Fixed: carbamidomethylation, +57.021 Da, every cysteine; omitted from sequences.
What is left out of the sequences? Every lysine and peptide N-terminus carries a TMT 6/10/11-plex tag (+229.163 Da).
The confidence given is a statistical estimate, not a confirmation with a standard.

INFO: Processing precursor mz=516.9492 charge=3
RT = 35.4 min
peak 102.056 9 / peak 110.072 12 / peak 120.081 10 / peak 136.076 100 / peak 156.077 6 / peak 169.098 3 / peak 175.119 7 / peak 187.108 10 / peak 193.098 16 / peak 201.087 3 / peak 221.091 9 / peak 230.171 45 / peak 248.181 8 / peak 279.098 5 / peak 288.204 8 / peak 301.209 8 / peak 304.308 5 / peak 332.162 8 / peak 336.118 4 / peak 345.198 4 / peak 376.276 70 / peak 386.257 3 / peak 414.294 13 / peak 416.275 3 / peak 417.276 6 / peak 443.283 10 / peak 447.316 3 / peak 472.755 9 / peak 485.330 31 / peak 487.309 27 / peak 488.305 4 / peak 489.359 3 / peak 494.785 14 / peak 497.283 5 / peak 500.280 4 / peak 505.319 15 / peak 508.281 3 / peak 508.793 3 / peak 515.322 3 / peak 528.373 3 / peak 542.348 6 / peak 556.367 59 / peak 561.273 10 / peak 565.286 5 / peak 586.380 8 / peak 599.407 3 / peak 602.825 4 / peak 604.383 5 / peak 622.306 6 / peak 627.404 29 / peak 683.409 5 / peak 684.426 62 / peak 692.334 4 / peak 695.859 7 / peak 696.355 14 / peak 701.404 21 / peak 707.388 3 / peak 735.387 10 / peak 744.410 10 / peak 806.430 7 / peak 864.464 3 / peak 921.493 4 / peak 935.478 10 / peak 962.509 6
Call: AAAVSDIQELM(ox)R
Conf.: 0.60
Assignments: immonium E = 102.06, y1+ = 175.12, whole tag = 230.17, b1+ = 301.21, b3+ = 443.28, y4-CH4SO+ = 500.28, b4+ = 542.35, y5+ = 692.33, b6+ = 744.41

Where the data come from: The biological source of the sample is Rattus norvegicus. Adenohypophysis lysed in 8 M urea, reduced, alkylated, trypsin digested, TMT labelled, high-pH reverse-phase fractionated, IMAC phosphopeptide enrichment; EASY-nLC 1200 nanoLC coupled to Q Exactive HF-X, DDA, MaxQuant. The digestion used trypsin. The data were collected using HCD fragmentation.